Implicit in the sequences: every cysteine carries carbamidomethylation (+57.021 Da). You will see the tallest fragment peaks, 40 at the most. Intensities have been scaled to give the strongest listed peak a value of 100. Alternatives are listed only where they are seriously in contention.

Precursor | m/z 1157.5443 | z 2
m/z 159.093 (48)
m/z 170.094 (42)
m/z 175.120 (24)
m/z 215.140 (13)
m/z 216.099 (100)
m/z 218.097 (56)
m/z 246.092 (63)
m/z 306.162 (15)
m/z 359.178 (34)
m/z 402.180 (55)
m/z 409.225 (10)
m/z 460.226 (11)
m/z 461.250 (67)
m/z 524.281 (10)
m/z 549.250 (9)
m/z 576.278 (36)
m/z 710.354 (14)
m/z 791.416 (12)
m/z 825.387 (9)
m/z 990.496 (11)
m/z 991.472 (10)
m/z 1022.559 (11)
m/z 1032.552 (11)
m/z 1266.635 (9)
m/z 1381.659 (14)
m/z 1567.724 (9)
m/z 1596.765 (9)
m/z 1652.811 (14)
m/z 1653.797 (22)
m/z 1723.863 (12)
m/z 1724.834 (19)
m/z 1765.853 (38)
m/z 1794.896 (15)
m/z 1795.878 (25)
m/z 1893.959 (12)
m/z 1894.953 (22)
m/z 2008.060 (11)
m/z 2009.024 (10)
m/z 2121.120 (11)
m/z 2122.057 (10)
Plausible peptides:
1) SQWFPTWDEDSALQVDYVK: 0.90
PTMs: none | Formula: C107H148N24O34 | Theoretical neutral mass: 2313.0590 Da | Mass error: +6.5 ppm | Explained intensity: 32% | Bonds covered: 7 of 18 | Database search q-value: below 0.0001 | Protein: Beta-1,3-glucan-binding protein (Q9NL89) | Residues: 473-491 | Taxon: Bombyx mori
Peak labels: b(2) at 216.099 | b(3) at 402.180 | W immonium at 159.093 | y(15) at 1765.853 | y(12) at 1381.659 | y(9) at 1022.559 | y(4) at 524.281 | y(11) at 1266.635 | b(4) at 549.250

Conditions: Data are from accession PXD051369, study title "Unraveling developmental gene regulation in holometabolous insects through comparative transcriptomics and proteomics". Source species: Bombyx mori. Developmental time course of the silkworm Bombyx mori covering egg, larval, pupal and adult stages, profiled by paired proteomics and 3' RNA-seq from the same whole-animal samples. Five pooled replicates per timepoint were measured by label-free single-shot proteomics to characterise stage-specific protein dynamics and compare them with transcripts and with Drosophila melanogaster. Sample details: material: whole animal; time: egg, freshly laid (white); stage: egg. Cleaved with trypsin. MS/MS on Orbitrap Exploris 480, fragmentation by HCD.